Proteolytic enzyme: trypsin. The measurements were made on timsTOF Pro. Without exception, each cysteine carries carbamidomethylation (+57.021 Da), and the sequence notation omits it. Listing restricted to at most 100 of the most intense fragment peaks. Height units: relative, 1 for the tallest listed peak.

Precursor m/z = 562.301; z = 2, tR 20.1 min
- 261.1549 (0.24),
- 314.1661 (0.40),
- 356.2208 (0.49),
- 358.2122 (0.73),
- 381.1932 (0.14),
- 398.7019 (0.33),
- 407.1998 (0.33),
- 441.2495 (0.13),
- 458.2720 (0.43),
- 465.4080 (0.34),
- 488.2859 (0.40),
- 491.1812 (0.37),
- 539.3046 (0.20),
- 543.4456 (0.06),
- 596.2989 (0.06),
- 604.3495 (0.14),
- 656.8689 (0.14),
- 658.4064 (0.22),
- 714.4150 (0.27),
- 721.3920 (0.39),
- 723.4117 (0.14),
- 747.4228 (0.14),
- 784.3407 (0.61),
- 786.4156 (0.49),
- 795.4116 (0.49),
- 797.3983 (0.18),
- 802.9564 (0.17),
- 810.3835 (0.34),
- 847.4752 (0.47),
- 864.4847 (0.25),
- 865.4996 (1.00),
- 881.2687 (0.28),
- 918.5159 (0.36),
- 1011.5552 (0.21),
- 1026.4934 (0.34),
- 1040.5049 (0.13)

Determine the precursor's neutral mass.
1122.587 Da, from (m/z − 1.00728) × 2.

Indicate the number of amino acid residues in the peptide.
Residue count: 9.

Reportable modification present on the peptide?
The answer is no.

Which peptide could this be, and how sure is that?
MQFIFVPNK [95%]

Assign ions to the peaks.
261.1549,y2
358.2122,y3
604.3495,y5
847.4752,y7-NH3
864.4847,y7

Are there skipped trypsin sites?
It has none.